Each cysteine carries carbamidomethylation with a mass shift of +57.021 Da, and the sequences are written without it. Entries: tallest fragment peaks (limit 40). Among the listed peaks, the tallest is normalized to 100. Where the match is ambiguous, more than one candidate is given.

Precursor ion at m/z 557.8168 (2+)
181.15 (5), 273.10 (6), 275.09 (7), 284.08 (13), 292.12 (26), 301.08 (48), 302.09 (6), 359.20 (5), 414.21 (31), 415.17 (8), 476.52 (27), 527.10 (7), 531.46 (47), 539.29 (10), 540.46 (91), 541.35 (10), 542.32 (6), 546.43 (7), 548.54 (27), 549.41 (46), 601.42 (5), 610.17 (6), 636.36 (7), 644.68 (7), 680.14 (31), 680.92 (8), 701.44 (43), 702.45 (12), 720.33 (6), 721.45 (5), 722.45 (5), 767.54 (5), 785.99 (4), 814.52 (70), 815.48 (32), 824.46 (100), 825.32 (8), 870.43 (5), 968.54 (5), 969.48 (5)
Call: YHLGAVDVLK 99%
PTMs: none | Theoretical neutral mass: 1113.6182 Da | Matched intensity: 41% | Bonds covered: 6 of 9 | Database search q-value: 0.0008 | Residues whose order the peaks leave open: G4-A5, V6-D7, V8-L9
Identified fragments: 359.20 y(3); 701.44 y(7); 814.52 y(8); 476.52 y(9)++; 301.08 b(2); 414.21 b(3); 542.32 b(5); 968.54 b(9); 284.08 b(2)-NH3; 273.10 a(2); 548.54 precursor-H2O++; 415.17 b(3) iso1; 702.45 y(7) iso1; 815.48 y(8) iso1

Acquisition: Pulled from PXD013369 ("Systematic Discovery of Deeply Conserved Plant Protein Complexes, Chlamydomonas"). Source species: Chlamydomonas reinhardtii. Conditions of this sample: run type: fraction series; strain: UTEX 2337 (cell wall-less); material: whole cells; extract: nuclear extract (CelLytic PN kit); method: size exclusion fractionation (BioSep-SEC-s4000), Orbitrap Fusion; fraction: 27. Proteolytic enzyme: trypsin. Low-resolution MS/MS; allow 0.5 m/z on fragment masses.